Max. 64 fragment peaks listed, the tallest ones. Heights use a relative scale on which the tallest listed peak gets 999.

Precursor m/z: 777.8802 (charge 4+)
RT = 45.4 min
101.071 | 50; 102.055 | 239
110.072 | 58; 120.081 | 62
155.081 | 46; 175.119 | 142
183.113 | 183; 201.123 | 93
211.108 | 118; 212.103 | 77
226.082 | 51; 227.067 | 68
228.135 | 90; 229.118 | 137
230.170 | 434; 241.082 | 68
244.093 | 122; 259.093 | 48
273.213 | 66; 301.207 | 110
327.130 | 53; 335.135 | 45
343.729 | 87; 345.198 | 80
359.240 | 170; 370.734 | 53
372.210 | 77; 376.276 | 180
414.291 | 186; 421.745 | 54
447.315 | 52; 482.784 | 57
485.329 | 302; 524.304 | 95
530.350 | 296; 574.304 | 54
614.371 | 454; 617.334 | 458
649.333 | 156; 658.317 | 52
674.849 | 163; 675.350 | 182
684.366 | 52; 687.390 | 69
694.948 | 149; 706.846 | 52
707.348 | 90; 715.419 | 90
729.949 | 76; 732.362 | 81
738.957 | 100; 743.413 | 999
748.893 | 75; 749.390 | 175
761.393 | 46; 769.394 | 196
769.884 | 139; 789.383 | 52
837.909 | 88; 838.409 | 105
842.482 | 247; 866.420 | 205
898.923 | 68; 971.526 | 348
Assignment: (tmt)-ALAEEVEVQDGPNDDGEM(ox)FMRPGK(tmt) (prob. 0.80); (tmt)-ALAEEVEVQDGPNDDGEMFM(ox)RPGK(tmt) (prob. 0.15)
Too few site-determining ions to place the modification firmly.
Species: Mus musculus
Ion assignments for the leading candidate: 101.071 [imm. Q], 102.055 [imm. E], 120.081 [imm. F], 155.081 [internal GP], 201.123 [internal EV-CO], 211.108 [internal EV-H2O], 212.103 [internal PN], 228.135 [internal VQ], 229.118 [internal EV], 230.170 [whole tag], 241.082 [internal EE-H2O], 244.093 [internal QD], 259.093 [internal EE], 273.213 [a1], 301.207 [b1], 327.130 [internal PND], 343.729 [y4²⁺], 376.276 [y1], 414.291 [b2], 482.784 [y6²⁺], 485.329 [b3], 530.350 [y3], 614.371 [b4], 617.334 [y9-CH4SO²⁺], 649.333 [y9²⁺], 674.849 [y10-CH4SO²⁺], 675.350 [y10-CH4SO²⁺ 13C], 706.846 [y10²⁺], 715.419 [a5], 743.413 [b5], 842.482 [b6], 971.526 [b7]

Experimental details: Sample: Mus musculus. Sample details: strain: C57BL/6 background; material: tibialis anterior muscle; health: mixed: healthy and Duchenne muscular dystrophy models; time: 80 weeks of age; multiplexed genotypes: wild type, mdx, mdx52 (3 mice each); fraction: IEF fraction 18. Digestion was done with trypsin. Measured on Q Exactive (HCD).